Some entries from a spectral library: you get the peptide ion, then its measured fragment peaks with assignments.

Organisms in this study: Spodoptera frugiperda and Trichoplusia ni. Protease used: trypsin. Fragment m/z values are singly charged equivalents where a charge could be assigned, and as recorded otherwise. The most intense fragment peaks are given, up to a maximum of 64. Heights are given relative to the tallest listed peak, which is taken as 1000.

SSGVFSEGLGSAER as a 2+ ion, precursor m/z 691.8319
> 110.07 61
> 120.08 359 imm(F)
> 129.07 54
> 129.10 353 GV-28 internal
> 130.09 102
> 136.08 48
> 147.08 80 a2
> 147.11 42
> 155.08 41
> 156.08 106
> 157.06 118 b2-18
> 157.10 77 GV internal
> 157.13 61
> 158.09 46 y1-17
> 169.06 44
> 175.07 97 b2
> 175.11 59
> 175.12 336 y1
> 185.09 336
> 203.10 88
> 207.11 46 FS-28 internal
> 214.08 636 b3-18
> 216.13 39
> 227.12 59
> 230.08 110
> 232.09 438 b3
> 235.11 68 FS internal
> 244.13 101 SGV internal
> 256.13 417
> 272.12 128
> 274.14 122
> 285.16 110
> 286.13 53
> 303.17 524 a4
> 313.15 103 b4-18
> 322.19 87
> 331.16 197 b4
> 334.14 41
> 353.18 84
> 360.15 60
> 375.20 44 y3
> 416.23 213
> 451.20 123
> 462.23 71 y4
> 502.23 41 y5-17
> 519.25 309 y5
> 580.24 116
> 632.34 90 y6
> 689.36 532 y7
> 695.27 92
> 780.39 42
> 800.39 49 y8-18
> 818.40 266 y8
> 842.33 56
> 851.43 65
> 887.41 64 y9-18
> 905.43 761 y9
> 909.35 41
> 939.39 246
> 996.40 376
> 1034.49 94 y10-18
> 1052.50 1000 y10
> 1109.49 81
> 1208.59 69 y12
Estimated confidence: almost certain

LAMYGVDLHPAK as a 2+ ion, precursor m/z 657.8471
> 110.07 669 imm(H)
> 120.08 1000
> 127.09 78
> 129.10 307 y1-18
> 130.09 178 y1-17
> 136.08 441 imm(Y)
> 147.11 348 y1
> 157.13 495 a2
> 173.13 96
> 174.06 101
> 175.09 85
> 175.12 215
> 177.10 166
> 185.13 767 b2
> 187.07 152
> 197.13 162
> 201.12 89 y2-17
> 205.10 613
> 215.14 151
> 217.13 80
> 218.15 106 y2
> 222.09 73
> 223.16 77
> 230.11 76
> 235.12 106
> 244.17 130
> 247.11 108
> 249.10 89
> 251.15 148
> 265.12 131
> 267.12 469
> 271.15 214
> 294.15 188
> 306.14 108
> 315.20 637 y3
> 316.17 124 b3
> 334.14 498
> 366.18 139 DLH internal
> 393.22 98
> 434.25 131 y4-18
> 446.27 76
> 452.26 130 y4
> 476.25 140
> 494.27 204
> 522.27 297
> 540.25 73
> 565.35 153 y5
> 575.32 93
> 639.32 87
> 680.37 168 y6
> 685.33 290
> 702.38 103
> 704.37 105
> 741.41 173
> 805.41 297
> 816.37 83
> 836.46 459 y8
> 869.41 162
> 899.50 135
> 918.50 91
> 999.53 375 y9
> 1130.56 102 y10
> 1313.67 233
> 1723.89 86
Estimated confidence: almost certain

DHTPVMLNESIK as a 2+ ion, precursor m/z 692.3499
> 110.07 202 imm(H)
> 120.08 71
> 129.10 161 y1-18
> 130.09 108 y1-17
> 136.07 70
> 141.10 24
> 147.11 183 y1
> 169.10 24
> 169.13 53 PV-28 internal
> 173.09 23
> 174.07 27
> 175.07 29
> 175.12 90
> 197.13 70 PV internal
> 197.17 27
> 200.14 77 LN-28 internal
> 201.12 43 SI internal
> 218.15 60
> 225.10 93 a2
> 226.12 22
> 228.13 73 LN internal
> 235.08 64 b2-18
> 235.11 49
> 236.07 68
> 239.11 73 HT internal
> 244.09 47 NE internal
> 244.17 29
> 246.18 23
> 253.09 1000 b2
> 260.11 84
> 263.10 147
> 267.12 51
> 292.10 122
> 327.20 33
> 328.17 69 PVM internal
> 331.23 71
> 336.13 192 b3-18
> 347.23 43 y3
> 354.14 257 b3
> 359.18 24 MLN internal
> 362.17 160
> 373.19 73
> 441.26 29 PVML internal
> 458.26 31 y4-18
> 475.26 24
> 476.27 36 y4
> 488.22 21 MLNE internal
> 555.37 25
> 590.32 74
> 646.34 29
> 656.35 23
> 703.40 60 y6
> 796.45 37
> 820.48 69
> 834.44 93 y7
> 866.45 28
> 1030.56 335 y9
> 1059.44 36
> 1111.54 22
> 1131.61 50 y10
> 1155.51 24
> 1319.71 30
> 1347.69 35
> 1366.70 30
Estimated confidence: almost certain

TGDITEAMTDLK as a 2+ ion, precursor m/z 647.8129
> 110.07 152
> 120.08 67
> 129.10 136 y1-18
> 130.09 106 y1-17
> 131.08 119 a2
> 136.08 233
> 147.11 140 y1
> 158.09 48
> 159.08 285 b2
> 166.09 41
> 175.12 220
> 183.11 41
> 183.15 57
> 185.09 59
> 197.13 111 IT-18 internal
> 201.09 43 EA internal
> 201.12 210
> 202.12 78
> 203.08 38 AM internal
> 203.10 67 TE-28 internal
> 211.14 81
> 215.14 292 IT internal
> 227.10 100
> 231.10 67 TE internal
> 249.16 49
> 256.09 73 b3-18
> 260.20 239 y2
> 274.10 1000 b3
> 274.19 182
> 298.14 124
> 302.13 129 TEA internal
> 340.18 109
> 348.12 41 MTD internal
> 348.16 71
> 359.19 93
> 369.18 134 b4-18
> 375.22 94 y3
> 403.23 70
> 411.22 64
> 419.16 46 AMTD internal
> 454.27 53
> 476.27 112 y4
> 482.26 41
> 490.23 62
> 532.27 120
> 534.26 78
> 607.31 89 y5
> 663.31 277
> 678.35 153 y6
> 718.33 118
> 762.38 172
> 789.37 49
> 807.39 124 y7
> 817.40 100
> 872.43 41
> 873.41 95
> 890.43 88 y8-18
> 908.44 279 y8
> 930.49 52
> 935.42 51
> 942.43 43
> 1021.52 43 y9
> 1048.50 44
> 1093.55 40
Estimated confidence: almost certain

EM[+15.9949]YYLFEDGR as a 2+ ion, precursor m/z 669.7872
> 110.07 348
> 120.08 534 imm(F)
> 122.07 126
> 129.07 118
> 129.10 240
> 130.09 115
> 136.08 942 imm(Y)
> 147.11 153
> 153.07 65
> 158.09 162 y1-17
> 167.08 271
> 170.09 197
> 174.05 83
> 175.12 446 y1
> 178.05 97
> 185.09 134
> 195.08 344
> 196.06 458
> 199.18 68
> 201.12 94
> 204.13 87
> 213.09 248 b2-64
> 218.10 103
> 219.15 169
> 229.12 95
> 231.06 72
> 232.14 1000 y2
> 240.10 152
> 246.09 70
> 247.14 92
> 258.11 95
> 259.07 914 b2-18
> 277.09 297 b2
> 299.14 209 YY-28 internal
> 300.08 82
> 318.18 75
> 327.13 78 YY internal
> 330.14 157 y3-17
> 339.17 65
> 347.17 192 y3
> 354.14 201
> 394.14 228
> 422.14 507 b3-18
> 440.15 65 b3
> 467.22 72
> 473.25 119
> 476.21 175 y4
> 484.33 95
> 510.31 68
> 520.32 130
> 586.33 89
> 623.28 680 y5
> 635.35 87
> 699.42 75
> 736.36 699 y6
> 764.39 175
> 838.40 107
> 863.46 70
> 873.40 265
> 899.43 486 y7
> 917.48 81
> 977.50 88
> 1062.49 592 y8
> 1092.56 238
Estimated confidence: almost certain

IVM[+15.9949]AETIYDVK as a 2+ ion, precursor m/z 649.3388
> 110.07 144
> 120.08 103
> 129.10 265 y1-18
> 130.09 158 y1-17
> 136.08 125 imm(Y)
> 147.11 333 y1
> 155.08 57
> 166.09 306
> 175.12 187
> 183.11 60
> 185.17 1000 a2
> 187.14 61 TI-28 internal
> 191.08 140 M[+15.9949]A-28 internal
> 213.16 425 b2
> 215.14 157 TI internal
> 219.08 200 M[+15.9949]A internal
> 221.10 67
> 228.17 51 y2-18
> 230.08 54
> 234.15 66
> 240.13 184
> 243.13 84
> 246.18 477 y2
> 247.11 93 VM[+15.9949] internal
> 249.10 116
> 258.14 75
> 267.12 332
> 279.10 64 YD internal
> 284.12 87 AET-18 internal
> 296.20 52 b3-64
> 302.14 88 AET internal
> 318.15 48 VM[+15.9949]A internal
> 326.17 65
> 348.12 107 M[+15.9949]AE internal
> 360.20 325
> 392.18 68 IYD internal
> 397.21 71
> 402.24 354
> 409.19 50
> 431.16 89
> 449.17 53 M[+15.9949]AET internal
> 480.24 73
> 493.23 74 TIYD internal
> 524.27 310 y4
> 544.25 57
> 588.31 53
> 637.36 96 y5
> 686.40 71
> 704.36 93
> 738.40 196 y6
> 788.43 113
> 814.45 142
> 819.39 60
> 867.45 153 y7
> 890.42 178
> 938.48 333 y8
> 943.52 54
> 984.56 49
> 1021.52 314 y9-64
> 1033.57 90
> 1085.52 117 y9
> 1120.59 73 y10-64
> 1201.55 112
> 1298.60 109
Estimated confidence: almost certain